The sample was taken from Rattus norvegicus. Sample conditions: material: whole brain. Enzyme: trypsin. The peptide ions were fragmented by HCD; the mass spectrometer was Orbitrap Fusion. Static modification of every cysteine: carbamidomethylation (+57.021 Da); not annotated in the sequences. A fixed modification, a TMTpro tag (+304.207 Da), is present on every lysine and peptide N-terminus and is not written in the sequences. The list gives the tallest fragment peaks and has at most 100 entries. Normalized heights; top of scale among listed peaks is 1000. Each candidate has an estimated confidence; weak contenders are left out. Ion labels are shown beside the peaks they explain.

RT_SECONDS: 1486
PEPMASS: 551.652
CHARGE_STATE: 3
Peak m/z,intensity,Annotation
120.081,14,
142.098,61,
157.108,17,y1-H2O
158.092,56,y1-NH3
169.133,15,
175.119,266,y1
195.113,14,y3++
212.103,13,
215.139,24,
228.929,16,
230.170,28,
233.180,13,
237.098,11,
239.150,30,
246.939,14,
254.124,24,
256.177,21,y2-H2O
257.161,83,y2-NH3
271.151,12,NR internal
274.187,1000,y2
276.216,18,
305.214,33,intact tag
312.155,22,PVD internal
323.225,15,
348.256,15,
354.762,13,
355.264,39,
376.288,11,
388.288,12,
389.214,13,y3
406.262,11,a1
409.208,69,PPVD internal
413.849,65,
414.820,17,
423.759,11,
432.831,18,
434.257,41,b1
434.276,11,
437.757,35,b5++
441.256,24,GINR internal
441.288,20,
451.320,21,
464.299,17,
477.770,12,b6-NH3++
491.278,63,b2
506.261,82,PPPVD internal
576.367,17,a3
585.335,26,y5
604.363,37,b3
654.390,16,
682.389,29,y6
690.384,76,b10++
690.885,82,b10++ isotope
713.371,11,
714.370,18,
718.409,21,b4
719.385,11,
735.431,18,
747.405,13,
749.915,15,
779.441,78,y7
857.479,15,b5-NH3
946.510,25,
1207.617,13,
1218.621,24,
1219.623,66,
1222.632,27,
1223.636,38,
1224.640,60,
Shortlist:
  EGINRPPPVDVR (99%)
Mods: only the fixed ones; Elemental formula: C66[13C]7H122N20[15N]2O21; Calculated mass: 1651.9330 Da; Intensity explained: 71%; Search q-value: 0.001; Precursor neutral mass: 1651.934 Da